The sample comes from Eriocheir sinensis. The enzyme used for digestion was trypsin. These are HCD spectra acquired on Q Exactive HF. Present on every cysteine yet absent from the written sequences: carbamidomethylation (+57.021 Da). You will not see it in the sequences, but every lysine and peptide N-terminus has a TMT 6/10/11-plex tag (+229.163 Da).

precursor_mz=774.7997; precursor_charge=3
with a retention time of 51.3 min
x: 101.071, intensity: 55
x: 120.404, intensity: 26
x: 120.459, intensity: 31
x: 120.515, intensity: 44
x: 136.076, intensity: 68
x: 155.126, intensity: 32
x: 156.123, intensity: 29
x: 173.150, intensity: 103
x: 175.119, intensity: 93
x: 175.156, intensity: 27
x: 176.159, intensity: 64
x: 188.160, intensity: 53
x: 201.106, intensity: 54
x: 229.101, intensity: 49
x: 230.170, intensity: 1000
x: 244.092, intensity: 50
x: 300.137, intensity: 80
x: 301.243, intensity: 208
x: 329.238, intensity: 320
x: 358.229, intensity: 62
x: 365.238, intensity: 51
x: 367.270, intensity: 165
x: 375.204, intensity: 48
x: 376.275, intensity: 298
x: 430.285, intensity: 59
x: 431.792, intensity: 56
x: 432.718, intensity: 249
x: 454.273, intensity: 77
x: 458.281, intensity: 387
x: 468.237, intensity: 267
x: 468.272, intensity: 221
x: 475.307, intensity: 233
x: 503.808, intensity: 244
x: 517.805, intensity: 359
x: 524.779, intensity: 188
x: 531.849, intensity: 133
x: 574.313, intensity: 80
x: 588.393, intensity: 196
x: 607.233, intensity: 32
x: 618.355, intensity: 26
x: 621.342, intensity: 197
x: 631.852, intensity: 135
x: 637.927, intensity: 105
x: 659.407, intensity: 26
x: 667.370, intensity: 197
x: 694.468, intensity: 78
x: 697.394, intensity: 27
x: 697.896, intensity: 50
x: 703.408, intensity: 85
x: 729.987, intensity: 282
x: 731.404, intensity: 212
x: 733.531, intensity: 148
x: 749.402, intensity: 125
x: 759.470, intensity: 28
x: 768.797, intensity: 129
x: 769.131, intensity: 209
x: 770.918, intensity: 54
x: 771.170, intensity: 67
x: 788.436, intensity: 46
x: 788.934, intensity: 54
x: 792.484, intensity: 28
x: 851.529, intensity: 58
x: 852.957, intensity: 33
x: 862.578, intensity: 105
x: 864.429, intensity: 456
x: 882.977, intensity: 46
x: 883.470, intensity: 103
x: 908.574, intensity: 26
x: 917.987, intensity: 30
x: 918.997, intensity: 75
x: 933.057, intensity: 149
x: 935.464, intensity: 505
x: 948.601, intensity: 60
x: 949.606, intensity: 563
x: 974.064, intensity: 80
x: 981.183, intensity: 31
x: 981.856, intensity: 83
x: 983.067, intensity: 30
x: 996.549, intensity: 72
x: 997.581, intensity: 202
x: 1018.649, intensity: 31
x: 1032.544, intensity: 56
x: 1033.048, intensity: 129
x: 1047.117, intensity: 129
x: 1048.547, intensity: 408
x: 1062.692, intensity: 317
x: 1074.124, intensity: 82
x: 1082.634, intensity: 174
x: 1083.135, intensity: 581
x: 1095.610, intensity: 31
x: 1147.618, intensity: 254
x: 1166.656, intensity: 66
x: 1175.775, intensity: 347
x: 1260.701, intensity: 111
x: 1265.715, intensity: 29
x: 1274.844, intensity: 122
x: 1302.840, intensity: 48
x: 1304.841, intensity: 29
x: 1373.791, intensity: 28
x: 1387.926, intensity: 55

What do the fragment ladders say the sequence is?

In neutral form, the 3+ precursor at m/z 774.7997 has a mass of 2321.377 Da.

Here is the y series, read from the C-terminus and starting from water plus a proton (19.018):
y1 376.275: +357.257 = K(+229.16)
y2 733.531: +357.256 = K(+229.16)
y3 862.578: +129.047 = E
y4 949.606: +87.028 = S
y5 1062.692: +113.086 = L/I
y6 1175.775: +113.083 = L/I
y7 1274.844: +99.069 = V
y8 1387.926: +113.082 = L/I
From the final y ion to the whole peptide (MH+): 934.46 = a stretch that the mass alone does not identify

Reading the b ions from the N-terminus, with a proton (1.007) as the start:
b1 329.238: +328.231 = V with the terminal +229.16
b2 458.281: +129.043 = E
b3 621.342: +163.061 = Y
b4 749.402: +128.060 = Q
b5 864.429: +115.027 = D
b6 935.464: +71.035 = A
b7 1048.547: +113.083 = L/I
b8 1147.618: +99.071 = V
b9 1260.701: +113.083 = L/I
b10 1373.791: +113.090 = L/I

Sequence matched: VEYQDALVLLSEKK (theoretical mass 2321.381 Da). The masses do not tell L from I, so that choice is not read from the ladders.

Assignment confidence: 99%
Explained peaks: imm(Q) (101.071); imm(Y) (136.076); cleaved tag (230.170); internal QD (244.092); a_1 (301.243); b_1 (329.238); y_2^2+ (367.270); y_1 (376.275); a_2 (430.285); y_3^2+ (431.792); b_2 (458.281); y_4^2+ (475.307); y_5^2+ (531.849); y_6^2+ (588.393); b_3 (621.342); y_7^2+ (637.927); y_8^2+ (694.468); y_9^2+ (729.987); y_2 (733.531); b_4 (749.402); p-H2O^3+ (768.797); p-NH3^3+ (769.131); y_11^2+ (851.529); y_3 (862.578); b_5 (864.429); y_12^2+ (933.057); b_6 (935.464); y_4 (949.606); b_13^2+ (974.064); y_13^2+ (997.581); b_7 (1048.547); y_5 (1062.692); b_8 (1147.618); y_6 (1175.775); b_9 (1260.701); y_7 (1274.844); b_10 (1373.791); y_8 (1387.926)